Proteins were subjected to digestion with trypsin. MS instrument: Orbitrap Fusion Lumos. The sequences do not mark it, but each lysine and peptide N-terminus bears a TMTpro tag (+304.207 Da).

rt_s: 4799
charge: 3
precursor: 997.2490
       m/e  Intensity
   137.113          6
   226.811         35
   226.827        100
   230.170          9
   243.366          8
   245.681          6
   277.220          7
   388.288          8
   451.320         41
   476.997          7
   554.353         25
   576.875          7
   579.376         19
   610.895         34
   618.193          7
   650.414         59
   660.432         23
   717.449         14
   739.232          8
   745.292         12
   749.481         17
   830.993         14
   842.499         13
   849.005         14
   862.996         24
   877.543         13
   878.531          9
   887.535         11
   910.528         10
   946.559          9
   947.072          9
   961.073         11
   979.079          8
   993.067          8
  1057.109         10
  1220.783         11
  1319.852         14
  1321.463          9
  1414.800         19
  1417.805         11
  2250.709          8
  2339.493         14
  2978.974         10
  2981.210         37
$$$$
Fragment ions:
- y1, 451.320
- y2, 579.376
- y3, 650.414
- y4, 749.481
- y5, 877.543
- b5++, 554.353
- b6, 1220.783
- b6++, 610.895
- b7, 1319.852
- b7++, 660.432
- b8++, 717.449
- b11++, 862.996
- b13++, 993.067
- b14++, 1057.109
- b12-H2O++, 910.528
First choice: ADKIAIVNM(ox)GSLFQQVAQK, 99%
Mods: oxidation on M9 | Formula: C115[13C]21H228N28[15N]6O37S | Matched intensity: 43% | Backbone bonds with an ion: 11 of 18 | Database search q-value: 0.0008 | Observed mass: 2988.725 Da | Order taken from the database: A1-A5, M9-S11, L12-F13